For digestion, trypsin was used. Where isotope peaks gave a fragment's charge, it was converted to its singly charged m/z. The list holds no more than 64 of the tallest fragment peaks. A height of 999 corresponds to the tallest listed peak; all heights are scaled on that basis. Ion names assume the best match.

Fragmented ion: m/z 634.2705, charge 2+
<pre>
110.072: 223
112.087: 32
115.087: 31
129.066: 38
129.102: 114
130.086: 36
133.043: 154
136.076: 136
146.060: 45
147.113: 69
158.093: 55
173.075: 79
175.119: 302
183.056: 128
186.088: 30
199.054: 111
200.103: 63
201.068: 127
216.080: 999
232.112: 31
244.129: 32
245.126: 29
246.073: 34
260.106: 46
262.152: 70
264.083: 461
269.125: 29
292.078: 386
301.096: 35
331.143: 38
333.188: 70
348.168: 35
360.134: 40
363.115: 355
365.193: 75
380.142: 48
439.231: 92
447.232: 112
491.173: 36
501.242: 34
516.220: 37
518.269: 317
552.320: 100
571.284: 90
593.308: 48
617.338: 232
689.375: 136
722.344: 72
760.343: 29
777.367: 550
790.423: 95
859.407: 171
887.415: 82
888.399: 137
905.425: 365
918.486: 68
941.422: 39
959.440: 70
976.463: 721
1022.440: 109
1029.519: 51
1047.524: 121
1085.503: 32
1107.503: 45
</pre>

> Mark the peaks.
* 112.087 = imm R-NH3
* 133.043 = a1
* 158.093 = y1-NH3
* 175.119 = y1
* 186.088 = AN internal
* 200.103 = AQ internal
* 232.112 = C[Carbamidomethyl]V-CO internal
* 245.126 = y2-NH3
* 260.106 = C[Carbamidomethyl]V internal
* 262.152 = y2
* 264.083 = a2
* 292.078 = b2
* 331.143 = MAQ internal
* 333.188 = y3
* 360.134 = AQC[Carbamidomethyl] internal
* 363.115 = b3
* 447.232 = y4
* 491.173 = b4
* 501.242 = y5-NH3
* 518.269 = y5
* 617.338 = y6
* 760.343 = y7-NH3
* 777.367 = y7
* 887.415 = y8-H2O
* 888.399 = y8-NH3
* 905.425 = y8
* 959.440 = y9-NH3
* 976.463 = y9
* 1107.503 = y10

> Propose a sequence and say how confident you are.
1) C[Carbamidomethyl]MAQC[Carbamidomethyl]VANASR (99%)